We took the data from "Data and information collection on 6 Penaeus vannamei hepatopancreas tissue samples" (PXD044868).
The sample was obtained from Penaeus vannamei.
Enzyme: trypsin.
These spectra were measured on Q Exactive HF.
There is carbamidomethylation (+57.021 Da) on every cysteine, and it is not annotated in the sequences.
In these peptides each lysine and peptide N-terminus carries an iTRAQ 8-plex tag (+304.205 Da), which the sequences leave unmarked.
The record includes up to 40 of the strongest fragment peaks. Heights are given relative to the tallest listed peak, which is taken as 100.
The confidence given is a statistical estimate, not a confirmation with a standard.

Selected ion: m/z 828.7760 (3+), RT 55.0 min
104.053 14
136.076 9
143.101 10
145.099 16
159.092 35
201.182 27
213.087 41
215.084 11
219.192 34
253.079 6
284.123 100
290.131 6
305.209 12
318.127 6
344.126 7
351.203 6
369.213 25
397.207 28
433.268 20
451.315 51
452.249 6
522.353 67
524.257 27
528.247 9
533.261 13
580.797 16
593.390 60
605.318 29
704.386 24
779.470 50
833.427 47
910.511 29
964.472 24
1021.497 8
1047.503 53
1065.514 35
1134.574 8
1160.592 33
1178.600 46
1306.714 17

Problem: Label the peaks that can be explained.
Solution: 451.32: y1+ +K, 522.35: y2+ +A, 593.39: y3+ +A, 779.47: y4+ +W, 910.51: y5+ +M, 1306.71: y9+, 433.27: b1+ +Q, 605.32: b3+ +GD, 704.39: b4+ +V, 833.43: b5+ +E, 964.47: b6+ +M, 1065.51: b7+ +T, 1178.60: b8+ +I, 1047.50: b7-H2O+, 1160.59: b8-H2O+, 213.09: int PD, 284.12: int PDA, 290.13: int MW-CO, 318.13: int MW, 397.21: int IPDA, 528.25: int PDAIM, 104.05: Imm-M, 159.09: Imm-W

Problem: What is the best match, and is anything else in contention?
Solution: QGDVEMTIPDAIMWAAK, confident, 99%